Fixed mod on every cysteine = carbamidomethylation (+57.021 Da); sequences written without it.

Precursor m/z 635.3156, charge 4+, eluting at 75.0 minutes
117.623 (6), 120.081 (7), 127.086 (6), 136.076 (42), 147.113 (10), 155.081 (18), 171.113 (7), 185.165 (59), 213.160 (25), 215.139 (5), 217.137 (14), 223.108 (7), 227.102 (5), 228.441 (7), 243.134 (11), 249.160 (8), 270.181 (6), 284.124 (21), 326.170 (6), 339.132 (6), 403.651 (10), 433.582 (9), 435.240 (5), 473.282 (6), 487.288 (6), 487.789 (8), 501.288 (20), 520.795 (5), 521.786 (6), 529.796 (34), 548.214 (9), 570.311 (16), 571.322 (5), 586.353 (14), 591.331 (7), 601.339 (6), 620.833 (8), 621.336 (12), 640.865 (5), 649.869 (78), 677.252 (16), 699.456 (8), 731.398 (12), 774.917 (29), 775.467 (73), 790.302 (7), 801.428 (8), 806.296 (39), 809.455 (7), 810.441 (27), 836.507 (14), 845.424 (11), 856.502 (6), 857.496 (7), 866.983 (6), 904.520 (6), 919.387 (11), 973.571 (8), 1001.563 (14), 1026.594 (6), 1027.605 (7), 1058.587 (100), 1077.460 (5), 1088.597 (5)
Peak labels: 473.282 is y4, 699.456 is y6, 836.507 is y7, 973.571 is y8, 487.288 is y8++, 1088.597 is y9, 601.339 is y10++, 649.869 is y11++, 433.582 is y11+++, 731.398 is y12++, 774.917 is y13++, 810.441 is y14++, 866.983 is y15++, 621.336 is y16+++, 548.214 is b4, 677.252 is b5, 339.132 is b5++, 806.296 is b6, 403.651 is b6++, 919.387 is b7, 1077.460 is b9, 640.865 is y11-H2O++, 801.428 is y14-H2O++, 326.170 is internal PLD, 136.076 is immonium Y
Possible identities:
1. RDEM[Oxidation]EELASYPLDHHLIQLGR	almost certain, 99%
Precursor mass error: +0.0 ppm
Cleavages seen: 13 of 20
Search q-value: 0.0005
Species: Rattus norvegicus
Measured neutral mass: 2537.233 Da
Order taken from the database: R1-M4, Q18-R21

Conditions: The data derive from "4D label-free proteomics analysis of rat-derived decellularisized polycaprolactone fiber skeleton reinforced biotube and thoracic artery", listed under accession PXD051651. The sample is from Rattus norvegicus. The sample: material: decellularized polycaprolactone fiber reinforced biotube. Proteins were subjected to digestion with trypsin. Recorded with HCD fragmentation (instrument: Orbitrap Fusion).